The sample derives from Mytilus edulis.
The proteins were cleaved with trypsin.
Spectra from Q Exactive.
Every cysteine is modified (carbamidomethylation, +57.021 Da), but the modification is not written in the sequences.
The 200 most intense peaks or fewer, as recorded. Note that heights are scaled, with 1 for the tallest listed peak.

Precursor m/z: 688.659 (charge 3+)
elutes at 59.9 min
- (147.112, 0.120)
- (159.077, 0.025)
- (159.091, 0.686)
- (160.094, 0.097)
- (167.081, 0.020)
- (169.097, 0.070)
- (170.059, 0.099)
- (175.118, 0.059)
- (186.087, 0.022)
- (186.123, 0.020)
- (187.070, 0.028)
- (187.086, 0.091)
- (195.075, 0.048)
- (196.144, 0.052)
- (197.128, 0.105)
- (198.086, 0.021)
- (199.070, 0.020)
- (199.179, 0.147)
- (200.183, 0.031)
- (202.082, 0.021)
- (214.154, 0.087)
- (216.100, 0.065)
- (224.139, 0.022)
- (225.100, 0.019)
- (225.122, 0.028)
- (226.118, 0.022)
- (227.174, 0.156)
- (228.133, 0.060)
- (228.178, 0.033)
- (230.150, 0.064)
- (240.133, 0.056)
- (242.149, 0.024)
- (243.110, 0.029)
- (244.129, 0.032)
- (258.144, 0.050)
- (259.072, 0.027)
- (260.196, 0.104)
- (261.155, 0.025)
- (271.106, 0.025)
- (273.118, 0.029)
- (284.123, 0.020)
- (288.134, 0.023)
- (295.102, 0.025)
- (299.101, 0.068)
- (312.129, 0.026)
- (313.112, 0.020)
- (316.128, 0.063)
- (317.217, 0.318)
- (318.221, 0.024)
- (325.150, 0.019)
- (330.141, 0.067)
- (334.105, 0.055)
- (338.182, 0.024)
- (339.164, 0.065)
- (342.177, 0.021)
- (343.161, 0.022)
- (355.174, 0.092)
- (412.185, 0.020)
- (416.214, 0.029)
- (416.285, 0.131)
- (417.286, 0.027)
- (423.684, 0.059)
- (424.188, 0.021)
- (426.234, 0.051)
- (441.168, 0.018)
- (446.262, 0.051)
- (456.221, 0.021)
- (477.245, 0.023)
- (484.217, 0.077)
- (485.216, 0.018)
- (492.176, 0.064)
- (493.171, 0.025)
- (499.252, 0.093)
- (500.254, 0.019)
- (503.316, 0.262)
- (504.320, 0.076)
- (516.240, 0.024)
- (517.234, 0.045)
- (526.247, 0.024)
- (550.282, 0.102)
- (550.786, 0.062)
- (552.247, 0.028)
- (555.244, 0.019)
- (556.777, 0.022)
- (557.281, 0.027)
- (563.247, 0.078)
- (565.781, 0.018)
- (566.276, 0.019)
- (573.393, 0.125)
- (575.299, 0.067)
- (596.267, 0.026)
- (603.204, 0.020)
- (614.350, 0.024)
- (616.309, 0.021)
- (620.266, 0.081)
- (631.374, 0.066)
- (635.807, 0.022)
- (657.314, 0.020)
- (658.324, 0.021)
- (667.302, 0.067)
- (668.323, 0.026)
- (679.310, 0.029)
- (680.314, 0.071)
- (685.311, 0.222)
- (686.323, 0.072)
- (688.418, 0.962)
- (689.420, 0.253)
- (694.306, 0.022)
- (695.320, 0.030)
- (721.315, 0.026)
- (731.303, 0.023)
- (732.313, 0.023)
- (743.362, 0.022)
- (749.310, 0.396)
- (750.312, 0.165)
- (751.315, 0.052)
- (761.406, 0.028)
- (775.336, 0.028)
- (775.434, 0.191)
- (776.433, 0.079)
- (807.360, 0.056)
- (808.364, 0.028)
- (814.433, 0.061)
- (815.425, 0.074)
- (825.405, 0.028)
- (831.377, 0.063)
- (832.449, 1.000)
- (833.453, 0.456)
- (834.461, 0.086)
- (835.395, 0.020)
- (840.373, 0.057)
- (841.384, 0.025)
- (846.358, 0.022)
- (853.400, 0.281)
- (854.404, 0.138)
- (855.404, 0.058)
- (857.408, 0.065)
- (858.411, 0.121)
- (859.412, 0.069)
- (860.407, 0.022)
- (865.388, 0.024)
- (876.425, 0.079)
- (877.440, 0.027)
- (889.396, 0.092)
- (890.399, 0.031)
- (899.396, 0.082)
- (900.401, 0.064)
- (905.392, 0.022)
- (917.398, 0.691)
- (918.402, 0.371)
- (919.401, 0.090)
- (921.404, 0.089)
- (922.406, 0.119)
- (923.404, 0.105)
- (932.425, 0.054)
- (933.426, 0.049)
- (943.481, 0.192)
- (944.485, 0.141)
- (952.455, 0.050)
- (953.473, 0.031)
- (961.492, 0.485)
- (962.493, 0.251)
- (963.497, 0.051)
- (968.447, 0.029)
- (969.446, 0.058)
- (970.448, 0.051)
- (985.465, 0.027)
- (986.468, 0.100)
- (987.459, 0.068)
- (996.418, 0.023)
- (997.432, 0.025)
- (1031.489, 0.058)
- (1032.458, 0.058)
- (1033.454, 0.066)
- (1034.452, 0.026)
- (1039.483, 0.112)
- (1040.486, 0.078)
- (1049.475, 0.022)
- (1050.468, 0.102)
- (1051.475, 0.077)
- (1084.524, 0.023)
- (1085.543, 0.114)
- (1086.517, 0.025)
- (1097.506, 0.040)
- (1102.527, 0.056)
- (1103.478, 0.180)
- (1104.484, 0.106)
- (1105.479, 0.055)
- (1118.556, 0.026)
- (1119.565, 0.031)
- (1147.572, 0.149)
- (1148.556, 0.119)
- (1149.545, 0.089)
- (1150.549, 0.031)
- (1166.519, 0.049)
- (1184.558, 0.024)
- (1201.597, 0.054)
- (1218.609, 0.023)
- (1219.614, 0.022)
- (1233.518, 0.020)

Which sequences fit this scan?
1. KESAM[Oxidation]GEPAWEGSGQSVGLK (prob. 99%)

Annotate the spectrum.
y1 at 147.112 | int SA at 159.077 | Imm-W at 159.091 | Imm-W M+1 at 160.094 | int PA at 169.097 | int GQ at 186.087 | int GE at 187.070 | int GSG at 202.082 | int SVG-H2O at 226.118 | a2 at 230.150 | b2-H2O at 240.133 | int SVG at 244.129 | b2 at 258.144 | y2 at 260.196 | b5-H2O 2+ at 273.118 | int GEP at 284.123 | int WE-CO at 288.134 | int WE at 316.128 | y3 at 317.217 | y3 M+1 at 318.221 | int GSGQ at 330.141 | int M[Oxidation]GE at 334.105 | int PAW at 355.174 | b4 at 416.214 | y4 at 416.285 | y4 M+1 at 417.286 | b8 2+ at 423.684 | b8 2+ M+1 at 424.188 | int EPAW at 484.217 | int EPAW M+1 at 485.216 | b5-CH4SO at 499.252 | b5-CH4SO M+1 at 500.254 | y5 at 503.316 | y5 M+1 at 504.320 | b10 2+ at 552.247 | b5 at 563.247 | y11-NH3 2+ at 565.781 | y6-NH3 at 614.350 | b6 at 620.266 | y6 at 631.374 | b7-CH4SO at 685.311 | a7 at 721.315 | b7-H2O at 731.303 | b7 at 749.310 | b7 M+1 at 750.312 | b7 M+2 at 751.315 | y8 at 775.434 | y8 M+1 at 776.433 | y9-H2O at 814.433 | y9-NH3 at 815.425 | y9 at 832.449 | y9 M+1 at 833.453 | y9 M+2 at 834.461 | b8 at 846.358 | b9-CH4SO at 853.400 | b9-CH4SO M+1 at 854.404 | b9-CH4SO M+2 at 855.404 | b9-H2O at 899.396 | b9-H2O M+1 at 900.401 | b9 at 917.398 | b9 M+1 at 918.402 | b9 M+2 at 919.401 | y10-H2O at 943.481 | y10-H2O M+1 at 944.485 | y10 at 961.492 | y10 M+1 at 962.493 | y10 M+2 at 963.497 | y19 2+ at 968.447 | b10-CH4SO at 1039.483 | b10-CH4SO M+1 at 1040.486 | b10 at 1103.478 | b10 M+1 at 1104.484 | b10 M+2 at 1105.479 | y11 at 1147.572 | y12 at 1218.609 | y12 M+1 at 1219.614

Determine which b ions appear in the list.
b2, b4, b5, b6, b7, b8, b9 and b10.